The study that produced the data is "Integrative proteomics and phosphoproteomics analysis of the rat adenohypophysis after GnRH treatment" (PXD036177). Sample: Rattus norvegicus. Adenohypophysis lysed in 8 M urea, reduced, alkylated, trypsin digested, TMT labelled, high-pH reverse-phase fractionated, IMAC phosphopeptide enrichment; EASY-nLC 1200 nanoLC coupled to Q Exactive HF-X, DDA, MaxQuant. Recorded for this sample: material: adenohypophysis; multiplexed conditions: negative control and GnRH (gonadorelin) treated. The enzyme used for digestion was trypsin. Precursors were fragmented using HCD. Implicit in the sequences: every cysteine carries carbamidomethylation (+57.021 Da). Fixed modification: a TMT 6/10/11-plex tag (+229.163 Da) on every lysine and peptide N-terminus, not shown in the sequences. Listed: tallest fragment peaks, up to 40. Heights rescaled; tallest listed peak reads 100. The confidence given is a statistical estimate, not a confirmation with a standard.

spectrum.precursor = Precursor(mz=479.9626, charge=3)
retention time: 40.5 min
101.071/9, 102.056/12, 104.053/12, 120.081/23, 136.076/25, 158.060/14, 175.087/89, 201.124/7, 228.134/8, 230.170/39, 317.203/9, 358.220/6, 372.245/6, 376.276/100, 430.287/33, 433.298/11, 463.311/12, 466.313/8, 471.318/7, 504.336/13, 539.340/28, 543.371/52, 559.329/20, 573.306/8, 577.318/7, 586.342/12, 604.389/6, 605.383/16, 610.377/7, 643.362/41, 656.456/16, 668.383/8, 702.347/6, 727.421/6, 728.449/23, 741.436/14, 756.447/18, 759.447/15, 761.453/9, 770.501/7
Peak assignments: 376.276 [y1]; 539.340 [y2]; 668.383 [y3]; 317.203 [b1]; 430.287 [b2]; 543.371 [b3]; 656.456 [b4]; 770.501 [b5]; 102.056 [E immonium]; 136.076 [Y immonium]; 230.170 [intact tag]
Match: SIILNEYK
Confidence: firm, 99%
Other possibilities: none close
Mass error: +1.0 ppm
Explained intensity: 43%
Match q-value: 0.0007
Protein: Polyribonucleotide nucleotidyltransferase 1, mitochondrial (Pnpt1, G3V6G7)